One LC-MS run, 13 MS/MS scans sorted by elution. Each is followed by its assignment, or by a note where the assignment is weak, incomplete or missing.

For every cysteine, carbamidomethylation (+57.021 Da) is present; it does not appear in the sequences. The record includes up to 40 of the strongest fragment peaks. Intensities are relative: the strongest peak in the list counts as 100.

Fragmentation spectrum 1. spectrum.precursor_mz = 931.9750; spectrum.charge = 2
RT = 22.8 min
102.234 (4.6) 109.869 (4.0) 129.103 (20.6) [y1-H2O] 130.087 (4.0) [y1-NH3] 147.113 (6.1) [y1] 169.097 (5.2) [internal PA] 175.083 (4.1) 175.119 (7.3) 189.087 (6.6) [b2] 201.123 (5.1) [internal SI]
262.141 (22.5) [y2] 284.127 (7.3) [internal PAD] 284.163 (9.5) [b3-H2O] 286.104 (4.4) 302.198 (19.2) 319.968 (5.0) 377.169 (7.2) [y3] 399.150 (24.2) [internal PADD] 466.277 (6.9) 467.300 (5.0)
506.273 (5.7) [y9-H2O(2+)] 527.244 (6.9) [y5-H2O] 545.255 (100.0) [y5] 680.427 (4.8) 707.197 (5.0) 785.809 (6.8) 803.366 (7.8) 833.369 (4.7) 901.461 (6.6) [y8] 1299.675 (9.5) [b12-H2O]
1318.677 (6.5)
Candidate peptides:
  TSISSEEVKDKIPADDK with an M+1 precursor: 90%

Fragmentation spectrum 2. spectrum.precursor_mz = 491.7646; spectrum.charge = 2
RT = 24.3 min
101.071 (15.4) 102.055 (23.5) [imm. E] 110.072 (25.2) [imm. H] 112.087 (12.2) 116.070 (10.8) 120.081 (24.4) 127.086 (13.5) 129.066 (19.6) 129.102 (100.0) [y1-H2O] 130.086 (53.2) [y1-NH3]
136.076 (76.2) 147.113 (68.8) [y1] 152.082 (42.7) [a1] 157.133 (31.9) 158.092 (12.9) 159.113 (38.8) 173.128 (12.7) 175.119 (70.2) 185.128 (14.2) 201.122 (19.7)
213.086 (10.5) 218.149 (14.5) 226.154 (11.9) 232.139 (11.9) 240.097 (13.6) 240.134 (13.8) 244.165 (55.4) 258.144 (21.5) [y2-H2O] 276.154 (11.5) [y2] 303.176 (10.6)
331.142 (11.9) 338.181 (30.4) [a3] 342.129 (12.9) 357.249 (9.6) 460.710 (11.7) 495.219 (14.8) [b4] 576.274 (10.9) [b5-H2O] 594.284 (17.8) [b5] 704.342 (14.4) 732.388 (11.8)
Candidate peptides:
  (+42.01)-HSVEVLEK: 85%
  another sequence or form: 15%

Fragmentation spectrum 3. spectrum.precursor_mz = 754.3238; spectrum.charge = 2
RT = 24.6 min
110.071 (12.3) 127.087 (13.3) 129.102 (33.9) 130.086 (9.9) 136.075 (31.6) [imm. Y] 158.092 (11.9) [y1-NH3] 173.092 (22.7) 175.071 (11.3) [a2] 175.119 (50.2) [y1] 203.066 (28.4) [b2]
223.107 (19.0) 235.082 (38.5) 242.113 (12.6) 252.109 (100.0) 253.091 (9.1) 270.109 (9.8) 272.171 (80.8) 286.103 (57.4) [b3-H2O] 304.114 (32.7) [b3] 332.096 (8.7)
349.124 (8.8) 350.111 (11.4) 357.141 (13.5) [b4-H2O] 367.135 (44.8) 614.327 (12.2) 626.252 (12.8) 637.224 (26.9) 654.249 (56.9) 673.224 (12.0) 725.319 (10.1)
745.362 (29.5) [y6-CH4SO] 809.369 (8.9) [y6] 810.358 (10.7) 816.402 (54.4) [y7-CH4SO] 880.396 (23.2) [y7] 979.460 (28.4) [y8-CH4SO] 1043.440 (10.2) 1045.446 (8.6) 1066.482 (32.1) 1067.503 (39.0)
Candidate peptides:
  SDTASYAM(+15.99)QEMVR with an M+3 precursor: 60%
  SDTASYAMQEM(+15.99)VR with an M+3 precursor: 15%
  another sequence or form: 25%
The fragments leave the site open.

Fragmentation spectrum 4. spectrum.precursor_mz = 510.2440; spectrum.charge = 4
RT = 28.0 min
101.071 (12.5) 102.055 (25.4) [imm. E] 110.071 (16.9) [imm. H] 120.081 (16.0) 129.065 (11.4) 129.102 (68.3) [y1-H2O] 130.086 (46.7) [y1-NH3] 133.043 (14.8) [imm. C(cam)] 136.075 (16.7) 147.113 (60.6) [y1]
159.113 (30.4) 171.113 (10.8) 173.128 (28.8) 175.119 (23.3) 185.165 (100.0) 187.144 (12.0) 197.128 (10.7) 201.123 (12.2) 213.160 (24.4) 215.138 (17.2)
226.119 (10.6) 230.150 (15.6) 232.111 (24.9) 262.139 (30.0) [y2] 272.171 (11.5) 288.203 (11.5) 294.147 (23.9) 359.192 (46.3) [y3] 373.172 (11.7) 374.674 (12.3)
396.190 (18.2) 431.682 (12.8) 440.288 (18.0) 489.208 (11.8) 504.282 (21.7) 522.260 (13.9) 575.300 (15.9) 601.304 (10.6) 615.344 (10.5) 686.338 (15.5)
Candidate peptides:
  DGECVSVTGTHLGHNIPDK with an M+2 precursor: 60%
  another sequence or form: 40%

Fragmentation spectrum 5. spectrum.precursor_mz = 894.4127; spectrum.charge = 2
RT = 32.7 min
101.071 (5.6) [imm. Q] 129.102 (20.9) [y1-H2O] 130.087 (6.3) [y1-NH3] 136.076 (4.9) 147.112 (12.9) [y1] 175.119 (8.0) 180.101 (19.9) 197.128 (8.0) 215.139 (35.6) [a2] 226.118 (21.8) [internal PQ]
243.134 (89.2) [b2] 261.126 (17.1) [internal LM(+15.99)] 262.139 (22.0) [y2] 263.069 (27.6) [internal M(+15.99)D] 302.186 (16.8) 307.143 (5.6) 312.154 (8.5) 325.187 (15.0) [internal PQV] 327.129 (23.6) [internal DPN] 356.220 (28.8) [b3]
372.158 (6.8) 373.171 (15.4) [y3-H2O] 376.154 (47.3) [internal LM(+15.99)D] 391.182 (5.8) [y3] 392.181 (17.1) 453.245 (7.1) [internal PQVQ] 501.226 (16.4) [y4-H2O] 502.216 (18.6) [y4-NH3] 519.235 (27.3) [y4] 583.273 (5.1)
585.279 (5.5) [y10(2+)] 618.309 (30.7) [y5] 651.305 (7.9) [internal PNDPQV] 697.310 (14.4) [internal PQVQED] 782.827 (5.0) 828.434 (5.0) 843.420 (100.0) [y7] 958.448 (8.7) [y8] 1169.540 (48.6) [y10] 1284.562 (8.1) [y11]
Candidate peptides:
  LELM(+15.99)DPNDPQVQEDK with an M+1 precursor: 99%

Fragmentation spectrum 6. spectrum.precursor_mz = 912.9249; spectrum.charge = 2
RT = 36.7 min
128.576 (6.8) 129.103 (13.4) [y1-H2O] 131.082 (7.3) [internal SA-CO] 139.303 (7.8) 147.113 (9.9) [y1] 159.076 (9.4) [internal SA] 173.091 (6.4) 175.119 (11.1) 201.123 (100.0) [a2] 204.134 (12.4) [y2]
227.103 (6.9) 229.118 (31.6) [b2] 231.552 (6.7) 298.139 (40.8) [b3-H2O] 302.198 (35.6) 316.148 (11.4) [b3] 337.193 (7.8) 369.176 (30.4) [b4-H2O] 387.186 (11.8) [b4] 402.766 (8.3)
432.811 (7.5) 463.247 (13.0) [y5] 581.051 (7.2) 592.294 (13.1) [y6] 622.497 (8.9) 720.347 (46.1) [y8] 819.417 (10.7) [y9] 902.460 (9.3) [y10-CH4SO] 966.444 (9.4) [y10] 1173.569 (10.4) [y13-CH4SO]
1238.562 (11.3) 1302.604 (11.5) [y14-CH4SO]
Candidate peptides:
  DISAAEGDVM(+15.99)VGAETGTGK with an M+1 precursor: 99%

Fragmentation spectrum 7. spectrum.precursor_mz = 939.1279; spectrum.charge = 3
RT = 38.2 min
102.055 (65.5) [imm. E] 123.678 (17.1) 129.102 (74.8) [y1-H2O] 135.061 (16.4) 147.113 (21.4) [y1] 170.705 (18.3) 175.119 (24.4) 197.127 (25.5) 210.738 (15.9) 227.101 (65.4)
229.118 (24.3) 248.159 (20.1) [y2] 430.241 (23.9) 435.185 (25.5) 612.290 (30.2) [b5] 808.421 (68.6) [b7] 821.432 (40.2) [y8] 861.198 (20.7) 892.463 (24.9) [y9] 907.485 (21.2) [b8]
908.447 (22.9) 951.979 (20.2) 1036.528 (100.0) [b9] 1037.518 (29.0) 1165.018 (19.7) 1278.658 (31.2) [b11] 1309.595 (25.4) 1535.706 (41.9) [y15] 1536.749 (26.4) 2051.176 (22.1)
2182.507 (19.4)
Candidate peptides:
  KQEPEPVVEIEPESNSEAQAATTTTK with an M+2 precursor: 90%

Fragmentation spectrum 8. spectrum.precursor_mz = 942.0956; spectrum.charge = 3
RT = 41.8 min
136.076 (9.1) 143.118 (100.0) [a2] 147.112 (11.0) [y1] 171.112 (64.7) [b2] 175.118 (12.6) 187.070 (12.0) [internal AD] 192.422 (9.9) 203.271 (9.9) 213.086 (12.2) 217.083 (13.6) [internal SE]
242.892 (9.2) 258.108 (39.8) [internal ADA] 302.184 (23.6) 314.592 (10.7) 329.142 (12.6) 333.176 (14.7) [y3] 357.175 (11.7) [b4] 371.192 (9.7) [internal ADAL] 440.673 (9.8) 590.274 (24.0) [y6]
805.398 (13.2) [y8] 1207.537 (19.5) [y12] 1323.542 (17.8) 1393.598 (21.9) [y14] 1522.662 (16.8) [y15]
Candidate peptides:
  AVADALSEVNETTEADGSEESKGAEGEK with an M+1 precursor: 90%

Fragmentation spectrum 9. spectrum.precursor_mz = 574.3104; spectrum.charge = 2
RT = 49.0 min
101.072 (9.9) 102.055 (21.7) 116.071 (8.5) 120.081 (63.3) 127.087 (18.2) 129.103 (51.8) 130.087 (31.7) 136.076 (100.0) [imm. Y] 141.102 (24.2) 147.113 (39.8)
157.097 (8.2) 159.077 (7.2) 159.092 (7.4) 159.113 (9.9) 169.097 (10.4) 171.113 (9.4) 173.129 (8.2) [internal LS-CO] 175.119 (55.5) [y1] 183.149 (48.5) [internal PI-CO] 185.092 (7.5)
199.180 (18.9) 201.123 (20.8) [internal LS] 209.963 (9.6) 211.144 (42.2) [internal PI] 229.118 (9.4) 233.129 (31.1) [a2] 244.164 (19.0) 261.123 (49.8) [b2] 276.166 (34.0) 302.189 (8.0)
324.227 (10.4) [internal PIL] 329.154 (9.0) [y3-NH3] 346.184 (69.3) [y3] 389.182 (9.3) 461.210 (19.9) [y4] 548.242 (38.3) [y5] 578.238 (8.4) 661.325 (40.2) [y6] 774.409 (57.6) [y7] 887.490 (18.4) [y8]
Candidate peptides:
  YPILLSN(+0.98)GNR: 98%

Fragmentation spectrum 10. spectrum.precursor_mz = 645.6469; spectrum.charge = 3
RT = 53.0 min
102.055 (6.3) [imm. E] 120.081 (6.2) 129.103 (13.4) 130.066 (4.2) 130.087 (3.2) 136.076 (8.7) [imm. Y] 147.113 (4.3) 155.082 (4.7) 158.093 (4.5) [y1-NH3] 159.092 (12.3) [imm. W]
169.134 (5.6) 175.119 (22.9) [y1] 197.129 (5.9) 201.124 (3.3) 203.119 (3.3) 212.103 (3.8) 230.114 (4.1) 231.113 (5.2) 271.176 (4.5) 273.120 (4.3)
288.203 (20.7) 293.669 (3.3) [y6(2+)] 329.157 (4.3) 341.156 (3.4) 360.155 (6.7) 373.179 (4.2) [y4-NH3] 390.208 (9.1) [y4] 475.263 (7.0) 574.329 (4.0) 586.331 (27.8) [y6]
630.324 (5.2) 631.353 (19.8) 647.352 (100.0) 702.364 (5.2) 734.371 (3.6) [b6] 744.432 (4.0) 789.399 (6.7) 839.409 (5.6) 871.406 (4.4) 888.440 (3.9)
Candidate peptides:
  YKVDEVWANEDPVSGAR: 70%
  another sequence or form: 30%

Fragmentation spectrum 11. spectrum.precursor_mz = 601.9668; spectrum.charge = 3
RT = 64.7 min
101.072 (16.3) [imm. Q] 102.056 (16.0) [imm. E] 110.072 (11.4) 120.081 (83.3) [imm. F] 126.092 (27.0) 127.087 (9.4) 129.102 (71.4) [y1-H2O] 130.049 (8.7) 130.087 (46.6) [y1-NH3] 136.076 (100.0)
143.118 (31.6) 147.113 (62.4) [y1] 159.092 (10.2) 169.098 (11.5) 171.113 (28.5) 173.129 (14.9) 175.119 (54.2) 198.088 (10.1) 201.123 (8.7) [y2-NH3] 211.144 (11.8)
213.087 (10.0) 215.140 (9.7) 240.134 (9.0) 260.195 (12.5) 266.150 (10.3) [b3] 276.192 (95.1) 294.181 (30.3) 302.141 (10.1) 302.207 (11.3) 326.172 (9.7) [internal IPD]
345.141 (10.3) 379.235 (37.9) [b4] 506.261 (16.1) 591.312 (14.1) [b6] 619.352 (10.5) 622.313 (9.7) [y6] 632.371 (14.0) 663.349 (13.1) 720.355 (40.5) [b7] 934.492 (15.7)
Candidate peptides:
  PPAIPDEIQAM(+15.99)GFAEAK with an M+3 precursor: 75%
  another sequence or form: 25%

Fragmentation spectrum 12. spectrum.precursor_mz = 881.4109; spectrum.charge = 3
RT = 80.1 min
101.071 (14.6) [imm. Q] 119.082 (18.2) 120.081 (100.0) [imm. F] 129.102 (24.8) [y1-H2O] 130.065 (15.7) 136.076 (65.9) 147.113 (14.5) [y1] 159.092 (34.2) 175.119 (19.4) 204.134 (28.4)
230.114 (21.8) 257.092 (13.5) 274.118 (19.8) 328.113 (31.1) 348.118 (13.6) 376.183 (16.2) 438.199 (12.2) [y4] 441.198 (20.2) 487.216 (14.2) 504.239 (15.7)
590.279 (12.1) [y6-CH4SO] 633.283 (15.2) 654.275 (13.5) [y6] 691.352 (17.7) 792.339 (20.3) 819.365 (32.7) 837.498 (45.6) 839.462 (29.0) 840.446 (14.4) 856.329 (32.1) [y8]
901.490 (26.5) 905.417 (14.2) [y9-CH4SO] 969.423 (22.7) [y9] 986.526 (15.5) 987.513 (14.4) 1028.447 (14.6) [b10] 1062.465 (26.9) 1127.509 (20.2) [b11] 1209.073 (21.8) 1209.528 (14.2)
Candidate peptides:
  VN(+0.98)AEEQEIGGVFVATQLSDTDM(+15.99)GSK: 75%
  another sequence or form: 25%

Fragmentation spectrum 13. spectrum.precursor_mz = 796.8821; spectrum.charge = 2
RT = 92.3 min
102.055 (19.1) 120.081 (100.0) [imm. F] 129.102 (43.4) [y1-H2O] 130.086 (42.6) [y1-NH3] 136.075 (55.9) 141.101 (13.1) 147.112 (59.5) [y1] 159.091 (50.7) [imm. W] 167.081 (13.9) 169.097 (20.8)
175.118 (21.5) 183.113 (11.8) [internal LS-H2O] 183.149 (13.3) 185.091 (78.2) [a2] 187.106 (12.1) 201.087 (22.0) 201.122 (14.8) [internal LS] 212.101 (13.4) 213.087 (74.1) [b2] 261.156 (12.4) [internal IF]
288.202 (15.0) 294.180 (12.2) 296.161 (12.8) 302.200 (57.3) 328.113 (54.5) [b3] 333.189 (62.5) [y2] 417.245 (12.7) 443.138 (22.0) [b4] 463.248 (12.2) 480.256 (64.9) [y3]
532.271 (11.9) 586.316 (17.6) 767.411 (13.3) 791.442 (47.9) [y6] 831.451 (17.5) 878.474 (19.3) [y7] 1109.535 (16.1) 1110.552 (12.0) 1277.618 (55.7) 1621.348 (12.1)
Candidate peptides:
  DPDDGTLSPTIFWK with an M+1 precursor: 99%

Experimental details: Taxonomy: Phaeodactylum tricornutum. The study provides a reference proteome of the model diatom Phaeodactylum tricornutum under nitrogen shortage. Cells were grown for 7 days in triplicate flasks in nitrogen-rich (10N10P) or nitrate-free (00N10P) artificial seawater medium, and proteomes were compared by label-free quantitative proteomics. The protease used was trypsin. Peptides were fragmented with HCD and the spectra were recorded on Q Exactive HF.